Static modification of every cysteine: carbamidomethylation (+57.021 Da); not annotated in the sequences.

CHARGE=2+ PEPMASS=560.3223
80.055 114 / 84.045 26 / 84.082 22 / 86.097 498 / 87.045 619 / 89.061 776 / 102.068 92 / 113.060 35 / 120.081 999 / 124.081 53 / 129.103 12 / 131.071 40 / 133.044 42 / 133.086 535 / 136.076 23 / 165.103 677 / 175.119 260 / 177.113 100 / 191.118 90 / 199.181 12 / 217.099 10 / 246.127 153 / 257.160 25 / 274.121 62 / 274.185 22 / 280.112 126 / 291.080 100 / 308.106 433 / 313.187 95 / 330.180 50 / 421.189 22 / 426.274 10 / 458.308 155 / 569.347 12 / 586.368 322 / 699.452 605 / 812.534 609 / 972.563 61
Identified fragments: Imm-Q-NH3 (84.045); Imm-L/I (86.097); Imm-F (120.081); Imm-C(cam) (133.044); y1 (175.119); CI-CO internal (246.127); y2-NH3 (257.160); CI internal (274.121); y2 (274.185); a2 (280.112); b2 (308.106); LQA internal (313.187); b3 (421.189); ILQA internal (426.274); y4 (458.308); y5-NH3 (569.347); y5 (586.368); y6 (699.452); y7 (812.534); y8 (972.563)
Best hit: FCILQALVR (confidence 99%)
Monoisotopic mass: 1118.6270 Da
Precursor error: +2.7 ppm
Matched intensity: 57%
Backbone bonds with an ion: 7 of 8
Residues the ladder does not order: A6-L7

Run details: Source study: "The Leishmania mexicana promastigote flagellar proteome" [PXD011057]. The analysed material came from Leishmania mexicana MHOM/GT/2001/U1103. Experimental condition: run type: fraction series; time: promastigote stage; material: deflagellated cell bodies; extract: detergent-soluble (1% octylglucoside supernatant); fraction: gel slice 3. Proteolysis was carried out with trypsin. The peptides were measured on Q Exactive.